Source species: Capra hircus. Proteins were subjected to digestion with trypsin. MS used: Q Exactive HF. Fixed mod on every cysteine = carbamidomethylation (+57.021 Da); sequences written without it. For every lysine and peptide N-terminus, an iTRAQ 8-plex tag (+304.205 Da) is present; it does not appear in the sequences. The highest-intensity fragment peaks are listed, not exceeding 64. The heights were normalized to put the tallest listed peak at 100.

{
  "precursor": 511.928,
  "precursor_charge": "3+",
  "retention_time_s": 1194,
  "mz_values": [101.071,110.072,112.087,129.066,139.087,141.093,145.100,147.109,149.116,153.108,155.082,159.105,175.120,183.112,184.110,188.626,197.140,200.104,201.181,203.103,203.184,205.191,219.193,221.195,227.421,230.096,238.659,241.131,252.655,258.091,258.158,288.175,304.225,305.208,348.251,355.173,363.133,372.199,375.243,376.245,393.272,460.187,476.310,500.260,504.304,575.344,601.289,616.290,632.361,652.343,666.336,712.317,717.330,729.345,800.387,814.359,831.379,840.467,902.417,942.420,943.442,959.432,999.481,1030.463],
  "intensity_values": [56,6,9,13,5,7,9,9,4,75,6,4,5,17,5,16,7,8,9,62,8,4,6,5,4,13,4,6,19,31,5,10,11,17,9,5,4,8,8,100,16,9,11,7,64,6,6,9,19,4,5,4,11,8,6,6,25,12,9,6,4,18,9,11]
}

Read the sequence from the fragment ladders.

The 3+ precursor at m/z 511.928 corresponds to a neutral mass of 1532.762 Da.

Series: y; read from: C-terminus; start: water plus a proton (19.018):
y2 203.103: +184.085 = maybe P + S; order not shown
y3 363.133: +160.030 = C(+57.02)
y4 460.187: +97.054 = P
y5 616.290: +156.103 = R
y6 717.330: +101.040 = T
y7 831.379: +114.049 = N
y8 902.417: +71.038 = A
y9 959.432: +57.015 = G
y10 1030.463: +71.031 = A
MH+ exceeds the last y ion by 503.31, corresponding to maybe A + Q, after taking off the terminal +304.21; order not shown

The b series is read from the N-terminus and starts from a proton (1.007):
b1 376.245: +375.238 = A with the terminal +304.21
b2 504.304: +128.059 = Q
b3 575.344: +71.040 = A
b4 632.361: +57.017 = G

Sequence with mass gaps: AQAGANTRPC(184.085 Da).

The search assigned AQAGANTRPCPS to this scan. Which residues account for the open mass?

The gap of 184.085 is PS, calculated 184.085.
Calculated mass 1532.767 Da; observed 1532.762 Da.

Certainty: 99%
Peak identities:
101.071  imm Q
112.087  imm R-17
129.066  internal-AG
200.104  internal-QA
203.103  y2
230.096  internal-PC-28
258.091  internal-PC
348.251  a1
363.133  y3
372.199  internal-NTR
376.245  b1
460.187  y4
476.310  a2
504.304  b2
575.344  b3
616.290  y5
632.361  b4
666.336  b10^2
717.330  y6
814.359  y7-17
831.379  y7
902.417  y8
942.420  y9-17
959.432  y9
1030.463  y10